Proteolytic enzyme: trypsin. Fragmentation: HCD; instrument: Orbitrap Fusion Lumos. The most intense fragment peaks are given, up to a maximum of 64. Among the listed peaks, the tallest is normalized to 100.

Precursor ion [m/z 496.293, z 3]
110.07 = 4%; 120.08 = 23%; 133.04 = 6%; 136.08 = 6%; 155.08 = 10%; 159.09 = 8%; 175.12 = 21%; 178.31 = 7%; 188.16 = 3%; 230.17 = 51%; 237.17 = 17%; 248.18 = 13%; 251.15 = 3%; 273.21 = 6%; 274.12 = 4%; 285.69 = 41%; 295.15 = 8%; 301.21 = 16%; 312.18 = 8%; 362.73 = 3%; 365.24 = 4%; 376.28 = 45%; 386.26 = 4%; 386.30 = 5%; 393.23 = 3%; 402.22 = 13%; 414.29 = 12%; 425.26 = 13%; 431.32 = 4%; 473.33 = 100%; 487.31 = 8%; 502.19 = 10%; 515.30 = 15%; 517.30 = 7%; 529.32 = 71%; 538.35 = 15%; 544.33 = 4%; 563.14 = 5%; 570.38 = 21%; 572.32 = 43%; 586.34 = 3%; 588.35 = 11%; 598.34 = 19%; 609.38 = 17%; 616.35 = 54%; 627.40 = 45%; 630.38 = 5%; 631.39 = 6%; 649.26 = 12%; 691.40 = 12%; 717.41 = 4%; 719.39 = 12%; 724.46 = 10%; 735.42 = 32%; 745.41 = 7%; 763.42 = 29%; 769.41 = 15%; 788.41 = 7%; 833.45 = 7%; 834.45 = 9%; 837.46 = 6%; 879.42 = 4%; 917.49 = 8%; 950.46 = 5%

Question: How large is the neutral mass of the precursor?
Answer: The expression (m/z − 1.00728) × 3 evaluates to 1485.857 Da.

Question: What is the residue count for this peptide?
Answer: Its length is 10 residues.

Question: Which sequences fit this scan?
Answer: [+229.1629]-ALDSFPGPPK[+229.1629] - very high, 99%

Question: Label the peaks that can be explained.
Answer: 376.28 y1, 473.33 y2, 237.17 y2^2, 570.38 y3, 285.69 y3^2, 627.40 y4, 724.46 y5, 362.73 y5^2, 301.21 b1, 414.29 b2, 529.32 b3, 616.35 b4, 763.42 b5, 917.49 b7, 598.34 b4-H2O, 745.41 b5-H2O, 273.21 a1, 386.30 a2, 588.35 a4, 735.42 a5, 155.08 int(PG), 120.08 imm. F, 230.17 intact tag

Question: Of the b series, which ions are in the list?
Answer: b1, b2, b3, b4, b5 and b7.